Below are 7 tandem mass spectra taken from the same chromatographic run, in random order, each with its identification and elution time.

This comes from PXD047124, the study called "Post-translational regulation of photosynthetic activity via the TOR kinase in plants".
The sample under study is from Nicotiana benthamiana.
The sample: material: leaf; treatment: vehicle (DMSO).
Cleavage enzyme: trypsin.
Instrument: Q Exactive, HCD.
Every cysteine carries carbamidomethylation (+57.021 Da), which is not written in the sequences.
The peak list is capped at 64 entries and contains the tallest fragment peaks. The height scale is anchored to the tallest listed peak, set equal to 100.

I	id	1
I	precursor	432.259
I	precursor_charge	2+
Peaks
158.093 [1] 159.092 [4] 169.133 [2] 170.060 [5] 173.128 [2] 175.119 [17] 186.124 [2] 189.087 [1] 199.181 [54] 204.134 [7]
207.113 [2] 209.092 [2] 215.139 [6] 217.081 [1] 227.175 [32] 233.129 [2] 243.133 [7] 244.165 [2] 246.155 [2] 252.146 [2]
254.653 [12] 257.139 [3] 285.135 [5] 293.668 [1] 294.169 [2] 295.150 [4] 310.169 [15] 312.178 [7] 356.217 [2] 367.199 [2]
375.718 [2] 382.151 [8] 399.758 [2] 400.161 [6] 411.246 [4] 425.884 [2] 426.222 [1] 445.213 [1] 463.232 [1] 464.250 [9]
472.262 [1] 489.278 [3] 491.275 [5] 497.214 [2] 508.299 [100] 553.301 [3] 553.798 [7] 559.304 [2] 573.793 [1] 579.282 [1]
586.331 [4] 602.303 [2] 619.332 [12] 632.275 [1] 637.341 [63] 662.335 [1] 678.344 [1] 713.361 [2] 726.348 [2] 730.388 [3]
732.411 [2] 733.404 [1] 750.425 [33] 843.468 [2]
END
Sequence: ILEPVHR (firm, 99%)
Interpreted peaks: 508.30 y4, 637.34 y5, 199.18 a2, 750.43 y6, 227.18 b2, 175.12 y1, 310.17 y5-H2O²⁺, 254.65 y4²⁺, 619.33 y5-H2O, 243.13 int LE, 312.18 y2, 215.14 int LE-CO, 491.28 y4-NH3, 411.25 y3, 295.15 y2-NH3, 294.17 y2-H2O, 732.41 y6-H2O, 375.72 y6²⁺, 356.22 b3, 733.40 y6-NH3, 158.09 y1-NH3, 463.23 int EPVH
Another precursor seems to contribute: HFDPYGK/2 at m/z 432.21, with 204.13 y2, 285.14 b2, 367.20 y3, 400.16 b3, 464.25 y4, 497.21 b4, 726.35 y6
RT (min): 11.9

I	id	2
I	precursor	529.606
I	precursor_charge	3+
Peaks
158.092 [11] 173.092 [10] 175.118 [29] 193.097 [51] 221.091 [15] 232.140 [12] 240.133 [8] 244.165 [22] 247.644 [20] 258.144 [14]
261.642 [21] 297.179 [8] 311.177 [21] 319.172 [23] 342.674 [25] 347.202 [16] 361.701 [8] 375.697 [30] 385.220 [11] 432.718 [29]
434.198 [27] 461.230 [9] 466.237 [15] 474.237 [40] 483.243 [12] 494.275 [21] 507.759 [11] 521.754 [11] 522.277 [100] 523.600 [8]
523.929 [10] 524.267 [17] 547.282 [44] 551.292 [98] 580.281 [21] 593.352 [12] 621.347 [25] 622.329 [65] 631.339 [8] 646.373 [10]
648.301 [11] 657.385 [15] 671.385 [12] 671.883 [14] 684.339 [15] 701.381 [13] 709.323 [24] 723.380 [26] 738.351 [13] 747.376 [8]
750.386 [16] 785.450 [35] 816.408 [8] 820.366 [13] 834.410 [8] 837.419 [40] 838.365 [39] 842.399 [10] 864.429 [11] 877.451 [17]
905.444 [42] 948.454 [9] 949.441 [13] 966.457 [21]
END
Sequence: LRDHVENTAGFATR (firm, 99%)
Interpreted peaks: 522.28 b4, 551.29 y5, 622.33 y6, 474.24 b8-H2O²⁺, 837.42 y8, 375.70 b6²⁺, 175.12 y1, 432.72 b7²⁺, 723.38 y7, 621.35 b5, 261.64 b4²⁺, 494.28 y4, 311.18 b5²⁺, 966.46 y9, 524.27 y10-H2O²⁺, 347.20 y3, 750.39 b6, 949.44 y9-NH3, 483.24 b8²⁺, 593.35 a5, 385.22 b3, 864.43 b7, 158.09 y1-NH3, 523.93 precursor-NH3³⁺, 173.09 int TA, 948.45 b8-NH3, 523.60 precursor-H2O³⁺
RT (min): 14.0

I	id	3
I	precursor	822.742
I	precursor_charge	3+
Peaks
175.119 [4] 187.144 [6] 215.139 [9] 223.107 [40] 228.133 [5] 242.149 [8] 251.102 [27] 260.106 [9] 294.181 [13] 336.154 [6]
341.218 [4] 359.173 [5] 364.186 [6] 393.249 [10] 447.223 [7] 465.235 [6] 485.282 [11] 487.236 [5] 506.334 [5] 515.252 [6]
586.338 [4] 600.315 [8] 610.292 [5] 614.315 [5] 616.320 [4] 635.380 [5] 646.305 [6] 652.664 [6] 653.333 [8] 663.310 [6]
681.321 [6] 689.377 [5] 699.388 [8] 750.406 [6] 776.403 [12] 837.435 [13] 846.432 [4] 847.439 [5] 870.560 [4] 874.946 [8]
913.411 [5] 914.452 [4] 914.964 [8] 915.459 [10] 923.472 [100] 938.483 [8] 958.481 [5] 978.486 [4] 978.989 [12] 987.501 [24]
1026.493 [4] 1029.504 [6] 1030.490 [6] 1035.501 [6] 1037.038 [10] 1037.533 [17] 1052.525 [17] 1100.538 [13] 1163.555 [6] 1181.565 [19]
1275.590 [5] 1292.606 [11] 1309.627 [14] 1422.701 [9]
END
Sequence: SYITYAMTLLQENTSDEIVFK (firm, 99%)
Interpreted peaks: 223.11 a2, 251.10 b2, 1181.57 y10, 1052.53 y9, 1309.63 y11, 294.18 y2, 837.44 y7, 1292.61 y11-NH3, 393.25 y3, 1422.70 y12, 938.48 y8, 447.22 b4-H2O, 681.32 b6-H2O, 364.19 b3, 336.15 int TYA, 646.31 y11-H2O²⁺, 465.24 b4, 1035.50 y9-NH3, 750.41 y6, 1163.56 y10-H2O, 913.41 b8-H2O, 635.38 y5, 506.33 y4, 610.29 b5-H2O, 1026.49 b9-H2O
RT (min): 57.2

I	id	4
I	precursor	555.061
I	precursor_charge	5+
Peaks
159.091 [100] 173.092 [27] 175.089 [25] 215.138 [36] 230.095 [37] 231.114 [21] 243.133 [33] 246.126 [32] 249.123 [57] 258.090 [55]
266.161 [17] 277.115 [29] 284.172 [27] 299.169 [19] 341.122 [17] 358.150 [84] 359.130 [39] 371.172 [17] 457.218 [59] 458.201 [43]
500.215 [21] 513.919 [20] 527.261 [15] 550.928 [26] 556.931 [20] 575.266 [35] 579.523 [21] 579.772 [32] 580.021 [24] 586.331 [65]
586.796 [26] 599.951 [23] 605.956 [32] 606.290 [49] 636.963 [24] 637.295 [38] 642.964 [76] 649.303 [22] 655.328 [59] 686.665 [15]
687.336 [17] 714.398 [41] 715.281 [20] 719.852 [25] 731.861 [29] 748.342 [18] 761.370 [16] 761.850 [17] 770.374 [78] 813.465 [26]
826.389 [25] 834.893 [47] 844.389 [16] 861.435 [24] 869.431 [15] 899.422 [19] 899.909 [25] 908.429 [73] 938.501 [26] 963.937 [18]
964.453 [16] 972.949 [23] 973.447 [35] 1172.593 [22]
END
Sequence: NGWVPCLEFETEHGFVYREHHK (firm, 99%)
Interpreted peaks: 159.09 Imm-W, 358.15 b3, 770.37 y12²⁺, 908.43 y14²⁺, 457.22 b4, 655.33 y10²⁺, 249.12 int EF-CO, 258.09 int PC, 606.29 y14³⁺ 13C, 834.89 y13²⁺, 230.10 int PC-CO, 215.14 int LE-CO, 973.45 y15²⁺ 13C, 243.13 int LE, 605.96 y14³⁺, 277.12 int EF, 284.17 y2, 586.80 y9²⁺, 719.85 y11²⁺, 826.39 y13-NH3²⁺, 899.91 y14-NH3²⁺, 972.95 y15²⁺, 1172.59 y9, 500.22 int PCLE, 513.92 y12³⁺, 556.93 y13³⁺, 899.42 y14-H2O²⁺, 963.94 y15-H2O²⁺, 266.16 y2-H2O, 371.17 int PCL, 341.12 b3-NH3, 761.37 y12-H2O²⁺, 686.67 y16³⁺, 869.43 y6
RT (min): 39.9

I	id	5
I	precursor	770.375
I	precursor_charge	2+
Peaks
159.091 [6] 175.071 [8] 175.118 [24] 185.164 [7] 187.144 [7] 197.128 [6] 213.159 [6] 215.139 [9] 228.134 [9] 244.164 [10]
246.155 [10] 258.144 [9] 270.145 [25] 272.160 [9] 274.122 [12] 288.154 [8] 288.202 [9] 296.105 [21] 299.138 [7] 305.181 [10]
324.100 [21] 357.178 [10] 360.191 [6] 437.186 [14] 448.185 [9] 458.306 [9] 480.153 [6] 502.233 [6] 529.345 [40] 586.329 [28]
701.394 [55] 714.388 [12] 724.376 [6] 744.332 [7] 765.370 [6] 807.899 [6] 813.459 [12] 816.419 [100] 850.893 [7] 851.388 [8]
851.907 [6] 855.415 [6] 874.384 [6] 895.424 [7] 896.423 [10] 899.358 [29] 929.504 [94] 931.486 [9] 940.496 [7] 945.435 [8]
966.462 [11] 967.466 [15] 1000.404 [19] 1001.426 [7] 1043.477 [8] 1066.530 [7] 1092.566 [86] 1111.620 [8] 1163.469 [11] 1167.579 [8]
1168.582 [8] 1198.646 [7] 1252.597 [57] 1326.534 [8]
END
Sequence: SSICYIDGDAGILR (firm, 99%)
Interpreted peaks: 816.42 y8, 929.50 y9, 1092.57 y10, 1252.60 y11, 701.39 y7, 529.35 y5, 270.15 b3-H2O, 175.12 y1, 324.10 int CY, 296.11 int CY-CO, 437.19 int ICY, 274.12 int IC, 357.18 int DAGI, 458.31 y4, 288.20 y2, 448.19 b4, 288.15 b3, 175.07 b2
RT (min): 31.6

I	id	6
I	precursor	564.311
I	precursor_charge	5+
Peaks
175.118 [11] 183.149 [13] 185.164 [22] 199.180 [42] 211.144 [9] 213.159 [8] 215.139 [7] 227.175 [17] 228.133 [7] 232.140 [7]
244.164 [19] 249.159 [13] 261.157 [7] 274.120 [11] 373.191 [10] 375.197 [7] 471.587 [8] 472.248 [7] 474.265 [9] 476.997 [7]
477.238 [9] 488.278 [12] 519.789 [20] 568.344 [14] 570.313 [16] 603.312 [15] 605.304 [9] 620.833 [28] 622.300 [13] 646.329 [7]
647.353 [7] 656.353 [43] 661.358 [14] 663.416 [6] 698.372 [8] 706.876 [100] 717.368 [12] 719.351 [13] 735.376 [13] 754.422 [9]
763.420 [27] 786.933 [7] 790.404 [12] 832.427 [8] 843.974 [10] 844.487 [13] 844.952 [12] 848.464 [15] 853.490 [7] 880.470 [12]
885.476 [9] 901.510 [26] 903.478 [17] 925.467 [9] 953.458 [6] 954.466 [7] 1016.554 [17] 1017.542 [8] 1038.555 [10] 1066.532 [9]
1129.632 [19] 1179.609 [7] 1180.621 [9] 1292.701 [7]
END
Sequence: ILENAGHLPLAYITATTHGLKDIAER (firm, 99%)
Interpreted peaks: 706.88 y13²⁺, 656.35 y12²⁺, 199.18 a2, 620.83 y11²⁺, 763.42 y14²⁺, 901.51 y8, 519.79 y9²⁺, 1129.63 b11, 227.18 b2, 570.31 y10²⁺, 603.31 y5, 848.46 b8, 735.38 b7, 183.15 int LP-CO, 844.49 y7, 880.47 y16²⁺, 844.95 y15²⁺, 488.28 y4, 717.37 b7-H2O, 175.12 y1, 754.42 y14-H2O²⁺, 211.14 int LP, 698.37 y13-NH3²⁺, 471.59 y13³⁺, 215.14 int IT, 647.35 y12-H2O²⁺, 375.20 y3, 1292.70 b12
RT (min): 42.8

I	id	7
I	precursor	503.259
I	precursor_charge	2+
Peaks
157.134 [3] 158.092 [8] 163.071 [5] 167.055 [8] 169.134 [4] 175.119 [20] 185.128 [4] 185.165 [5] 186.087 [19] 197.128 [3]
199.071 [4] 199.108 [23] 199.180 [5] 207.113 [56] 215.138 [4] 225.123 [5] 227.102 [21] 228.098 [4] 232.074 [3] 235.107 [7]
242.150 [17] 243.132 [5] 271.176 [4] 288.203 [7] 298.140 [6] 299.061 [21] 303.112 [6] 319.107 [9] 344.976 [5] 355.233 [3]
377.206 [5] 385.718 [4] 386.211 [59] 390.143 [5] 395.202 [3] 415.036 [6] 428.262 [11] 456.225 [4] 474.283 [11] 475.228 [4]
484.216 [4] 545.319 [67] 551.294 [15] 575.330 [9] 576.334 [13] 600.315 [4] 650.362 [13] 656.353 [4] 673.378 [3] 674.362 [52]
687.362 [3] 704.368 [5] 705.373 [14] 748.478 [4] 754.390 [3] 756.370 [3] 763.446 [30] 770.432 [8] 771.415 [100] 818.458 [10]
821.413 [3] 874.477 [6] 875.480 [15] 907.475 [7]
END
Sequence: AYPEAWIR (firm, 99%)
Interpreted peaks: 771.42 y6, 545.32 y4, 386.21 y6²⁺, 207.11 a2, 674.36 y5, 199.11 int PE-CO, 227.10 int PE, 175.12 y1, 474.28 y3, 158.09 y1-NH3, 288.20 y2, 235.11 b2, 298.14 int PEA, 377.21 y6-H2O²⁺, 484.22 int PEAW, 271.18 y2-NH3, 656.35 y5-H2O, 754.39 y6-NH3
RT (min): 25.2